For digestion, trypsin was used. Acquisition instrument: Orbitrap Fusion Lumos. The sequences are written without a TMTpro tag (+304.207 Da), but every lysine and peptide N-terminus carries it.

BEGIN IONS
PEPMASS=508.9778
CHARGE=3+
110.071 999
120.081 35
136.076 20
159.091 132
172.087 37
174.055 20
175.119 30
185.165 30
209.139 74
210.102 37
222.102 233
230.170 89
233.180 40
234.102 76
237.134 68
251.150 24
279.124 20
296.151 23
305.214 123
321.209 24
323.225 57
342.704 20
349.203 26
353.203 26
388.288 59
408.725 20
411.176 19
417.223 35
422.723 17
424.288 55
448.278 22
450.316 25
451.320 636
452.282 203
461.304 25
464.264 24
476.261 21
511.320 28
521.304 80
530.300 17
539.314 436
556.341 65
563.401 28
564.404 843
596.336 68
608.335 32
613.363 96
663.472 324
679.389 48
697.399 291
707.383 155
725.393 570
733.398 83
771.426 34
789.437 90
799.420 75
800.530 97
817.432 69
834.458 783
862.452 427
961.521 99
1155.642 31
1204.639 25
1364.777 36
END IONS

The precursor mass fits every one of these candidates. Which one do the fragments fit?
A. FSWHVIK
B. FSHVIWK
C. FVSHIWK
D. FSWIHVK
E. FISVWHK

FSWHVIK, option A. Tally of matched b and y ions: 9 for A, 3 for B, 2 for C, 5 for D and 2 for E.

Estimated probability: 99%
Fragment assignments: 110.071 (H immonium), 120.081 (F immonium), 159.091 (W immonium), 209.139 (int HV-CO), 237.134 (int HV), 305.214 (tag ion), 411.176 (int SWH), 422.723 (b4-H2O²⁺), 424.288 (a1), 451.320 (y1), 452.282 (b1), 511.320 (a2), 521.304 (b2-H2O), 539.314 (b2), 564.404 (y2), 663.472 (y3), 697.399 (a3), 707.383 (b3-H2O), 725.393 (b3), 800.530 (y4), 834.458 (a4), 862.452 (b4), 961.521 (b5)